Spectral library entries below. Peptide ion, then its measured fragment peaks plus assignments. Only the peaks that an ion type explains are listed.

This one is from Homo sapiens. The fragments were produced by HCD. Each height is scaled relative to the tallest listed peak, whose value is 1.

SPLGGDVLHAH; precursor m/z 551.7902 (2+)
110.073:0.336 "imm H"
143.120:0.029 "int(LG-CO)"
156.079:0.454 "y1"
157.099:0.703 "a2"
171.115:0.035 "int(LG)"
183.152:0.219 "int(PL-CO)"
185.095:0.725 "b2"
209.107:0.155 "y2-H2O"
211.148:0.051 "int(PL)"
227.117:0.253 "y2"
280.170:0.161 "b3-H2O"
298.181:0.195 "b3"
322.191:0.044 "int(LHA)"
355.203:0.069 "b4"
364.178:0.265 "y3"
477.263:0.066 "y4"
508.278:0.080 "y10^2"
576.331:0.137 "y5"
626.330:0.048 "b7"
748.391:0.197 "y7"
805.409:1.000 "y8"
876.472:0.063 "b9"
918.499:0.364 "y9"
ID confidence: confident, 99%

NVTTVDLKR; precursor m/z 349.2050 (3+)
173.128:0.231 "int(VT-CO)"
175.107:0.192 "int(TT-CO)"
175.119:0.320 "y1"
183.113:0.032 "int(VT-H2O)"
185.092:0.124 "int(TT-H2O)"
186.124:0.780 "a2"
201.123:0.152 "int(VT)"
203.103:0.220 "int(TT)"
208.653:1.000 "y3^2"
214.118:0.112 "b2"
215.103:0.033 "int(VD)"
266.168:0.110 "y4^2"
286.188:0.047 "y2-NH3"
303.214:0.375 "y2"
315.700:0.312 "y5^2"
357.218:0.067 "y6-H2O^2"
366.224:0.349 "y6^2"
407.743:0.078 "y7-H2O^2"
416.298:0.390 "y3"
416.748:0.416 "y7^2"
513.315:0.045 "y4-H2O"
514.299:0.047 "y4-NH3"
531.325:0.895 "y4"
630.393:0.841 "y5"
731.440:0.222 "y6"
ID confidence: confident, 99%

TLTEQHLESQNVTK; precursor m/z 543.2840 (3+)
110.072:0.038 "imm H"
129.103:0.050 "y1-H2O"
130.087:0.029 "y1-NH3"
147.113:0.059 "y1"
187.145:1.000 "a2"
203.104:0.027 "int(TE-CO)"
215.140:0.165 "b2"
230.151:0.028 "y2-H2O"
231.099:0.037 "int(TE)"
248.161:0.132 "y2"
347.230:0.027 "y3"
359.156:0.019 "int(TEQ)"
395.168:0.013 "int(EQH)"
461.271:0.029 "y4"
496.217:0.066 "int(TEQH)"
528.280:0.103 "y9^2"
537.279:0.081 "prec-H2O^3"
575.279:0.021 "b10-H2O^2"
583.303:0.086 "y10-H2O^2"
583.799:0.124 "y10-NH3^2"
589.333:0.014 "y5"
592.309:0.046 "y10^2"
632.306:0.017 "b11-H2O^2"
647.825:0.043 "y11-H2O^2"
656.830:0.048 "y11^2"
676.365:0.106 "y6"
692.338:0.025 "b6-H2O"
698.346:0.040 "y12-H2O^2"
698.844:0.076 "y12-NH3^2"
707.354:0.634 "y12^2"
754.895:0.019 "y13-H2O^2"
755.392:0.020 "y13-H2O^2+i"
763.896:0.041 "y13^2"
787.399:0.020 "y7-H2O"
805.407:0.167 "y7"
918.492:0.148 "y8"
1055.552:0.084 "y9"
ID confidence: confident, 99%

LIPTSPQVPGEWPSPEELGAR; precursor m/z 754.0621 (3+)
155.082:0.049 "int(PG)"
157.098:0.073 "int(SP-CO)"
159.092:0.389 "imm W"
175.120:0.033 "y1"
185.093:0.108 "int(SP)"
199.109:0.062 "int(PT)"
199.181:0.168 "a2"
226.119:0.114 "int(PQ)"
227.103:0.125 "int(PE)"
227.176:0.060 "b2"
268.130:0.064 "int(PTS-H2O)"
284.125:0.239 "int(PGE)"
286.141:0.037 "int(PTS)"
303.179:0.036 "y3"
325.188:0.138 "int(PQV)"
356.146:0.261 "int(PEE)"
386.205:0.278 "y7^2"
412.222:0.045 "int(SPQV)"
416.263:0.066 "y4"
429.720:0.029 "y8^2"
470.205:0.216 "int(PGEW)"
478.248:0.215 "y9^2"
511.254:0.107 "int(PTSPQ)"
545.307:0.073 "y5"
571.289:0.079 "y10^2"
608.306:0.038 "int(PQVPGE)"
610.321:0.317 "int(PTSPQV)"
654.292:0.035 "int(PGEWPS)"
674.348:0.049 "y6"
703.842:0.039 "y13-H2O^2"
712.847:0.165 "y13^2"
771.402:0.472 "y7"
808.496:0.023 "a8"
836.491:0.117 "b8"
858.434:0.213 "y8"
937.479:0.072 "y9-H2O"
955.488:1.000 "y9"
1119.610:0.051 "b11"
1141.569:0.073 "y10"
1305.689:0.029 "b12"
1327.635:0.028 "y12"
1424.685:0.142 "y13"
ID confidence: confident, 99%

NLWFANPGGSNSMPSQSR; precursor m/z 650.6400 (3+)
120.082:0.037 "imm F"
159.092:0.184 "imm W"
175.120:0.035 "y1"
200.140:0.308 "a2"
202.083:0.023 "int(SN)"
212.104:0.029 "int(NP)"
228.135:0.123 "b2"
262.152:0.027 "y2"
287.652:0.137 "y5^2"
306.161:0.050 "int(WF-CO)"
333.157:0.026 "int(FAN)"
334.156:0.061 "int(WF)"
390.212:0.040 "y3"
397.187:0.021 "b3-NH3"
405.194:0.021 "int(WFA)"
413.179:0.048 "int(PGGSN)"
414.216:0.205 "b3"
477.244:0.082 "y4"
500.212:0.087 "int(PGGSNS)"
519.236:0.037 "int(WFAN)"
556.289:0.039 "y5-H2O"
557.271:0.039 "y5-NH3"
561.284:0.034 "b4"
574.297:1.000 "y5"
593.771:0.058 "y12-H2O^2"
594.264:0.070 "y12-NH3^2"
602.775:0.144 "y12^2"
632.326:0.036 "b5"
705.337:0.132 "y6"
729.340:0.041 "b6-NH3"
746.369:0.037 "b6"
792.368:0.128 "y7"
906.413:0.064 "y8"
993.441:0.032 "y9"
1050.468:0.047 "y10"
1090.465:0.023 "y11-NH3"
1107.494:0.035 "y11"
1186.543:0.021 "y12-H2O"
1187.513:0.027 "y12-NH3"
1204.541:0.076 "y12"
ID confidence: confident, 99%

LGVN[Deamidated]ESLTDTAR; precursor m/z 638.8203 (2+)
102.055:0.112 "imm E"
171.113:0.260 "b2"
175.119:0.357 "y1"
246.155:0.082 "y2"
270.182:0.045 "b3"
347.204:0.131 "y3"
462.232:0.087 "y4"
553.770:0.121 "y10^2"
563.282:0.257 "y5"
629.821:0.045 "prec-H2O^2"
676.362:0.195 "y6"
763.394:0.654 "y7"
1007.466:1.000 "y9"
1106.530:0.044 "y10"
1163.556:0.140 "y11"
ID confidence: confident, 99%